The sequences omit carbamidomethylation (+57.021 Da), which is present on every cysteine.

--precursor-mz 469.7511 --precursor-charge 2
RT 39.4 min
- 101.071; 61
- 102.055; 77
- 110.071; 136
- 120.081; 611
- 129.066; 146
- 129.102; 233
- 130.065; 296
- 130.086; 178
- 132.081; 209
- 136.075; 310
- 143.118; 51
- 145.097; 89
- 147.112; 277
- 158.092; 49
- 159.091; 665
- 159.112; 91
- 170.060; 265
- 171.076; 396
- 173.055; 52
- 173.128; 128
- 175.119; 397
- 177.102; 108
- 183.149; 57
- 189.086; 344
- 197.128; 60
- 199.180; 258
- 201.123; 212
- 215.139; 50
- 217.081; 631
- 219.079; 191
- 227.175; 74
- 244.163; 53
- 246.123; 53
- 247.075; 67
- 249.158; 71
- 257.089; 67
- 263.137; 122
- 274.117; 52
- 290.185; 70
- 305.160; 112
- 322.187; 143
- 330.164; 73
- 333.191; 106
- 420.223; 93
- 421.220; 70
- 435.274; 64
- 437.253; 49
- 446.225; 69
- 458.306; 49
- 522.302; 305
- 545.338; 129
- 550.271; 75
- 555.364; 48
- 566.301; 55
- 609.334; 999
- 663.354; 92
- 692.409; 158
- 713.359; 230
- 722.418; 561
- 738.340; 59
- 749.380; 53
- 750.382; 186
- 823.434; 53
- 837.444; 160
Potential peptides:
- TDISSLFR [secure, 99%]
Elemental formula: C41H67N11O14; Monoisotopic mass: 937.4869 Da; Intensity explained: 40%; Bonds covered: 7 of 7; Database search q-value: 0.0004; Observed mass: 937.488 Da
Peak annotations:
mz,ion
120.081,Imm-F
158.092,y1-NH3
175.119,y1
189.086,a2
217.081,b2
305.160,y2-NH3
322.187,y2
330.164,b3
435.274,y3
522.302,y4
609.334,y5
722.418,y6
837.444,y7

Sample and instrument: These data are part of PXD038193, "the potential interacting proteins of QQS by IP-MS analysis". Sample organism: Arabidopsis thaliana. Recorded for this sample: material: anthers; time: flower stage 12-15; genotype: wild type; extract: anti-FLAG immunoprecipitation. enzyme=trypsin. Data were collected with HCD fragmentation on LTQ.